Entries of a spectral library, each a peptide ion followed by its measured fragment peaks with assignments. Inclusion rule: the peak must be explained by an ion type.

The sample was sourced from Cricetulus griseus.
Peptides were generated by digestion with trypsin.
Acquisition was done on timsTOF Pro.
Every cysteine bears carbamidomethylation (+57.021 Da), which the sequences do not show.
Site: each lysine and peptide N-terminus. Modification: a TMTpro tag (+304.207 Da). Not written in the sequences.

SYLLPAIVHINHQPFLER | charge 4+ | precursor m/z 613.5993
-----
110.073 = 100.0 (immonium H)
136.078 = 31.0 (immonium Y)
175.121 = 18.1 (y1)
217.132 = 5.2 (PF-CO internal)
245.130 = 4.7 (PF internal)
392.249 = 29.2 (b1)
527.317 = 15.5 (a2)
537.299 = 8.3 (b2-H2O)
555.308 = 85.7 (b2)
640.400 = 9.3 (a3)
645.842 = 19.1 (y10++)
661.365 = 30.3 (y5)
668.392 = 63.7 (b3)
778.917 = 5.1 (y13-NH3++)
781.479 = 20.4 (b4)
926.479 = 15.0 (y7)
1040.529 = 27.1 (y8)
1273.649 = 6.8 (y10-NH3)
1290.671 = 4.4 (y10)
-----
Confidence in the match: secure

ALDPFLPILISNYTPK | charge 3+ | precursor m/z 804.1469
-----
120.082 = 31.0 (immonium F)
136.076 = 12.8 (immonium Y)
274.689 = 3.9 (y2++)
324.231 = 14.9 (LPI internal)
376.253 = 4.9 (b1)
489.336 = 7.3 (b2)
548.373 = 68.0 (y2)
604.361 = 58.1 (b3)
631.404 = 5.2 (y3-H2O)
649.422 = 20.0 (y3)
701.416 = 22.0 (b4)
812.484 = 6.0 (y4)
820.490 = 10.5 (a5)
848.483 = 74.2 (b5)
855.514 = 3.2 (y12++)
926.529 = 5.3 (y5)
933.568 = 11.2 (a6)
961.569 = 100.0 (b6)
1013.553 = 12.9 (y6)
1126.640 = 3.0 (y7)
1846.029 = 3.9 (b14-NH3)
-----
Confidence in the match: secure

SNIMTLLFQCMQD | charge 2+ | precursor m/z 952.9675
-----
120.082 = 51.7 (immonium F)
244.095 = 10.3 (y2-H2O)
393.144 = 9.9 (y3)
420.137 = 11.3 (QCM internal)
436.166 = 8.3 (FQC internal)
506.295 = 6.9 (b2)
553.176 = 14.4 (y4)
619.380 = 19.6 (b3)
663.220 = 13.4 (y5-H2O)
681.238 = 5.9 (y5)
750.413 = 28.8 (b4)
833.450 = 11.1 (b5-H2O)
851.464 = 33.3 (b5)
946.536 = 54.0 (b6-H2O)
964.545 = 100.0 (b6)
1077.630 = 98.0 (b7)
1224.708 = 35.5 (b8)
1352.764 = 6.1 (b9)
1512.782 = 27.5 (b10)
1753.864 = 8.0 (b12-H2O)
-----
Confidence in the match: secure

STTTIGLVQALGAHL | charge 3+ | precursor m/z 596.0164
-----
110.072 = 100.0 (immonium H)
251.151 = 64.1 (y2-H2O)
269.159 = 14.4 (y2)
341.220 = 7.4 (LVQ internal)
392.246 = 9.7 (b1)
397.216 = 7.7 (y4)
465.307 = 3.0 (a2)
475.281 = 5.4 (b2-H2O)
493.294 = 10.3 (b2)
566.342 = 3.1 (a3)
576.330 = 30.2 (b3-H2O)
581.348 = 4.0 (y6)
594.340 = 29.2 (b3)
667.392 = 8.7 (a4)
677.376 = 32.2 (b4-H2O)
692.369 = 5.1 (y7-NH3)
695.386 = 58.5 (b4)
709.393 = 9.5 (y7)
808.464 = 5.9 (b5)
847.481 = 4.7 (b6-H2O)
865.494 = 38.3 (b6)
978.580 = 3.2 (b7)
-----
Confidence in the match: secure